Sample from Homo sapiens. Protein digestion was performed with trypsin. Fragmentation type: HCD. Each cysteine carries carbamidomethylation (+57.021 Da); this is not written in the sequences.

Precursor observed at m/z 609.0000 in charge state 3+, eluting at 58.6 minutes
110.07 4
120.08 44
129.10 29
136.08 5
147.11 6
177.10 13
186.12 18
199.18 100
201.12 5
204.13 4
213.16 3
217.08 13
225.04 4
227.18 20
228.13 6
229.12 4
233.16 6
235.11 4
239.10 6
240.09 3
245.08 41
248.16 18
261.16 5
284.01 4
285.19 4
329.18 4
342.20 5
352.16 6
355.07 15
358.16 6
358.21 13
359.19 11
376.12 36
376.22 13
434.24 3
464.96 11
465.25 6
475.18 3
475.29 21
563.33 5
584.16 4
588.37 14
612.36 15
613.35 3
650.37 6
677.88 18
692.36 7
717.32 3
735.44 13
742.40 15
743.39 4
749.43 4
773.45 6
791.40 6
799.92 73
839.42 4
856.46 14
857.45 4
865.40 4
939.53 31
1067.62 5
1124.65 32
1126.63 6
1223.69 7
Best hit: LIDEMVGKGFFLVQTK
Assignment confidence: firm
Modifications: none
Chemical formula: C85H137N19O23S
Precursor error: -4.0 ppm
Matched intensity: 82%
Observed mass: 1823.978 Da
Order taken from the database: G9-F10
Peak assignments:
- imm(F), 120.08
- y1-H2O, 129.10
- y1, 147.11
- internal GK, 186.12
- a2, 199.18
- internal ID-CO, 201.12
- internal LV, 213.16
- internal DE-CO, 217.08
- b2, 227.18
- internal VQ, 228.13
- internal ID, 229.12
- internal FL-CO, 233.16
- internal DE, 245.08
- y2, 248.16
- internal FL, 261.16
- internal VGK, 285.19
- internal VQT, 329.18
- b3, 342.20
- internal GFF, 352.16
- internal IDE, 358.16
- y3-H2O, 358.21
- y3-NH3, 359.19
- internal DEM, 376.12
- y3, 376.22
- internal GFFL, 465.25
- internal DEMV, 475.18
- y4, 475.29
- y5, 588.37
- y11^2, 612.36
- y12^2, 677.88
- y6, 735.44
- y13^2, 742.40
- y14-NH3^2, 791.40
- y14^2, 799.92
- y15^2, 856.46
- y8, 939.53
- y9, 1067.62
- y10, 1124.65